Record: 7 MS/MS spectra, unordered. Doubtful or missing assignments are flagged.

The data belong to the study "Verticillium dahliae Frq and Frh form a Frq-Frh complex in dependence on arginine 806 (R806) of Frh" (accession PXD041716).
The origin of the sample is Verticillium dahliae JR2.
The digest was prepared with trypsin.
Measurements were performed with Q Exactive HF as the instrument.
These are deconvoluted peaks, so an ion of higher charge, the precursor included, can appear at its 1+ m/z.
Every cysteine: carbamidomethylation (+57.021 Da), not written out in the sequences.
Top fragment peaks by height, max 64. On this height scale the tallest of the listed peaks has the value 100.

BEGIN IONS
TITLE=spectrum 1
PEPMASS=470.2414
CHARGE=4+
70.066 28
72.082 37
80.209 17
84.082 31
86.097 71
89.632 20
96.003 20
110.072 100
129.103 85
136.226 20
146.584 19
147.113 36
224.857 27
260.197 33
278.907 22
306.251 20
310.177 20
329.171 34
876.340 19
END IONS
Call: unknown

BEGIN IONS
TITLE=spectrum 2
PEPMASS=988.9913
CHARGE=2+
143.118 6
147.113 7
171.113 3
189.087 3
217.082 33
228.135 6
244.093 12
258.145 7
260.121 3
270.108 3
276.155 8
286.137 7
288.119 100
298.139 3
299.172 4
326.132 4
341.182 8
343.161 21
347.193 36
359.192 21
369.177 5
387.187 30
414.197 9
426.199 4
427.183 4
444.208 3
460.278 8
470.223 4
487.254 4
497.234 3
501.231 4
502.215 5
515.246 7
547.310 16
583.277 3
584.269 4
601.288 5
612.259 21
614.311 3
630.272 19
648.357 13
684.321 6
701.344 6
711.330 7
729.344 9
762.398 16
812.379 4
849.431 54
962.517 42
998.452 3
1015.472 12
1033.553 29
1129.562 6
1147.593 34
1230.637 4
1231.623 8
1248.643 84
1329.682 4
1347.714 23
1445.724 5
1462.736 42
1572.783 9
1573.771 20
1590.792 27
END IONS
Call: unassigned

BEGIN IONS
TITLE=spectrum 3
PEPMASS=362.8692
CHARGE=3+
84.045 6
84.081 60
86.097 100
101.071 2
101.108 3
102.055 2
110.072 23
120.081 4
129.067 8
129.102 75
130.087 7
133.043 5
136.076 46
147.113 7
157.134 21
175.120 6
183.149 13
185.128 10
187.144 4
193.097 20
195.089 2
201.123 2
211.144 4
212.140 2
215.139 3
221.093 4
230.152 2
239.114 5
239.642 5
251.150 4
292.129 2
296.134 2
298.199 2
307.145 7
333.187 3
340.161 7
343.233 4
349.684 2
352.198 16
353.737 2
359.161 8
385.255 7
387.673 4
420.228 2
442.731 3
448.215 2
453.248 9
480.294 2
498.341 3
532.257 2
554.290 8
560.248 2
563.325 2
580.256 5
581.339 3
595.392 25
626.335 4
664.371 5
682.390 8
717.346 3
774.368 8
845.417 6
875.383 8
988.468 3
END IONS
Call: no confident match

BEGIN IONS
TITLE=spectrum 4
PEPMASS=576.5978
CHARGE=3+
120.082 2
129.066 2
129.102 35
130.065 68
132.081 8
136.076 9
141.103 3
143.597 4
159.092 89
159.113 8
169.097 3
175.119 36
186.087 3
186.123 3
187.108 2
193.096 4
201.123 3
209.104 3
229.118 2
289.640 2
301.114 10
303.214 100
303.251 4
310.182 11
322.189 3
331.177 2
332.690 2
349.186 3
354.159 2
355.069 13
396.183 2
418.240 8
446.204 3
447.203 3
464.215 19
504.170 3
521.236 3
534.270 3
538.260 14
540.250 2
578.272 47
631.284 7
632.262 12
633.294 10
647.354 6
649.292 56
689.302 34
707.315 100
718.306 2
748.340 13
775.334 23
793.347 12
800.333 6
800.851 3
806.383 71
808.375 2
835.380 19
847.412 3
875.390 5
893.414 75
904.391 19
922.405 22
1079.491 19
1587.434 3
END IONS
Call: unidentified

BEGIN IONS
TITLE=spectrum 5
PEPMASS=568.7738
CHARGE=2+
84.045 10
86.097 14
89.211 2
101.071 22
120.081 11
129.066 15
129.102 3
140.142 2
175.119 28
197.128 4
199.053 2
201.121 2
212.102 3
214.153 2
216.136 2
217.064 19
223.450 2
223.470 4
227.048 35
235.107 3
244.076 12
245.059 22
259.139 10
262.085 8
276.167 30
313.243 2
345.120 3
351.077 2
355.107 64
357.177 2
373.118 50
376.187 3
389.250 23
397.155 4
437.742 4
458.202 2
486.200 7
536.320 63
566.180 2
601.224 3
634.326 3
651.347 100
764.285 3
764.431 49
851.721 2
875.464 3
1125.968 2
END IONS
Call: unidentified

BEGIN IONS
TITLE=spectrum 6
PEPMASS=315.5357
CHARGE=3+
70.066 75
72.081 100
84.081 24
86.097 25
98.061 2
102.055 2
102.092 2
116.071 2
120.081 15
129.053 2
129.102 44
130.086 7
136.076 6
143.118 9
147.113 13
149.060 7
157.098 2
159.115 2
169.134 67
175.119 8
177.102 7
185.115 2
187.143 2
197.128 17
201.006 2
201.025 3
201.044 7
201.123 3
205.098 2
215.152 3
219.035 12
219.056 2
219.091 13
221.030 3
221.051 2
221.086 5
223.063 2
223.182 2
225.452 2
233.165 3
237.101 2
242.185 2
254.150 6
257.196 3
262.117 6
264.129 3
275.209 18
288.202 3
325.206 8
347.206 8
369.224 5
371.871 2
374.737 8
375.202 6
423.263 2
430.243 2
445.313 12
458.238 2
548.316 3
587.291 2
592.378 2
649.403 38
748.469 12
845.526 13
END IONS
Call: no confident match

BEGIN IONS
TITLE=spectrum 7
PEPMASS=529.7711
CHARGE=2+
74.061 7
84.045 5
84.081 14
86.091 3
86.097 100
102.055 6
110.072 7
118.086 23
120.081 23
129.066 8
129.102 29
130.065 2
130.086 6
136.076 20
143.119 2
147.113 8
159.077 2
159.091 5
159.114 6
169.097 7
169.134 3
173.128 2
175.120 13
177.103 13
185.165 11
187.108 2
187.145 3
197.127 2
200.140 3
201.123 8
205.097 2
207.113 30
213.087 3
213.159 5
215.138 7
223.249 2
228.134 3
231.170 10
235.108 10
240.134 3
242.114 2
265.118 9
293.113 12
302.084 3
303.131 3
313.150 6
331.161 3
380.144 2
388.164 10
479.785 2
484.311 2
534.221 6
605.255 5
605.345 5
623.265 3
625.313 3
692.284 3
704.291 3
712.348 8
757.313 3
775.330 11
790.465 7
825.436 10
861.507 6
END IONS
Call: no confident match